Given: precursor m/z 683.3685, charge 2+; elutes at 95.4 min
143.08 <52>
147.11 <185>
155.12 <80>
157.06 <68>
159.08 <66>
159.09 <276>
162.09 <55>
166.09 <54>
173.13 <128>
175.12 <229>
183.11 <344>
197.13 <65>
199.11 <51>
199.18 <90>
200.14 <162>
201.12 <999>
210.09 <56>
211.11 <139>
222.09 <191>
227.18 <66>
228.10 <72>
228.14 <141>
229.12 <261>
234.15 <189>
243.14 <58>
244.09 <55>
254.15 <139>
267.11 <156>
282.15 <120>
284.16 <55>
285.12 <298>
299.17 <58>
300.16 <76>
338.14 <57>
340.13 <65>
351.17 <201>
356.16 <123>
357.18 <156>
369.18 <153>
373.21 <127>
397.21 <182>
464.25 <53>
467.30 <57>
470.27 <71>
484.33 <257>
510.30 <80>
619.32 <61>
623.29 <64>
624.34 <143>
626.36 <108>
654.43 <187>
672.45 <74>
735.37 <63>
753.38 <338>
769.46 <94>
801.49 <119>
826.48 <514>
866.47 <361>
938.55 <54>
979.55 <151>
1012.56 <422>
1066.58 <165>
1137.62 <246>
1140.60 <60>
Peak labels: y1+ 147.11; y2+ 234.15; y3+ 397.21; y4+ 510.30; y5+ 624.34; y6+ 753.38; y7+ 866.47; y8+ 979.55; y9+ 1066.58; y10+ 1137.62; b2+ 229.12; b3+ 300.16; y6-H2O+ 735.37; b2-H2O+ 211.11; b3-H2O+ 282.15; b4-H2O+ 369.18; a2+ 201.12; internal IEN 357.18
Interpretation: EVASLIENLYSK, 0.99
Elemental formula: C61H100N14O21; Intensity explained: 41%; Bond coverage: 10 of 11; Organism: Bombyx mori; Measured neutral mass: 1364.722 Da; Order not shown by the fragments: E1-V2

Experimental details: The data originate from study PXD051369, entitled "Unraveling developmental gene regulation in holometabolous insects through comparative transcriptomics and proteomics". The sample is from Bombyx mori. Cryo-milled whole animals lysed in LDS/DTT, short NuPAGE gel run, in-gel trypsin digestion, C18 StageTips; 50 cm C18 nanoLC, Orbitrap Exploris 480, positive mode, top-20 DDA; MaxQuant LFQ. Conditions of this sample: material: whole animal; time: pupa, day 3 post-pupation; stage: pupa. Digestion protease: trypsin. Acquired on Orbitrap Exploris 480 with HCD.